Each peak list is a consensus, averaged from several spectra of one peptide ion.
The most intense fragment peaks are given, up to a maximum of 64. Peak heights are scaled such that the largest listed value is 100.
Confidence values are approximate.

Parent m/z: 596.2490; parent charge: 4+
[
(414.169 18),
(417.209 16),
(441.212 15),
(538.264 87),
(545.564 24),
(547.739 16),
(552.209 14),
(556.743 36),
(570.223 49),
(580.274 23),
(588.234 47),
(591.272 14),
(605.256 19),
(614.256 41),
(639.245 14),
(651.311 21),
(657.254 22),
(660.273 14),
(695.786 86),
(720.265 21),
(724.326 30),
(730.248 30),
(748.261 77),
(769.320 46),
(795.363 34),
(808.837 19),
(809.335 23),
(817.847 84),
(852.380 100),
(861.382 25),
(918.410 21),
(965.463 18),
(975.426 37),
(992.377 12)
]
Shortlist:
1. HFESSC[+57.0215]PFYDHGGHGEPHER | 99%
PTMs: carbamidomethylation on C6
Elemental formula: C103H136N32O33S
Monoisotopic mass: 2380.9668 Da
Share of listed intensity explained: 76%
Bonds covered: 13 of 19
Order taken from the database: H1-E3, G15-E16, H18-R20
Identified fragments:
414.169,b3
441.212,y3
538.264,y4
545.564,y14(3+)
547.739,y10-H2O(2+)
556.743,y10(2+)
570.223,b5-H2O
588.234,b5
605.256,y11-H2O(2+)
614.256,y11(2+)
660.273,PFYDH internal
695.786,y12(2+)
720.265,a6
724.326,y6
730.248,b6-H2O
748.261,b6
769.320,y13(2+)
808.837,y14-H2O(2+)
809.335,y14-NH3(2+)
817.847,y14(2+)
861.382,y7
918.410,y8
975.426,y9
992.377,b8

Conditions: The biological source of the sample is Zea mays. Fragmentation technique: CID.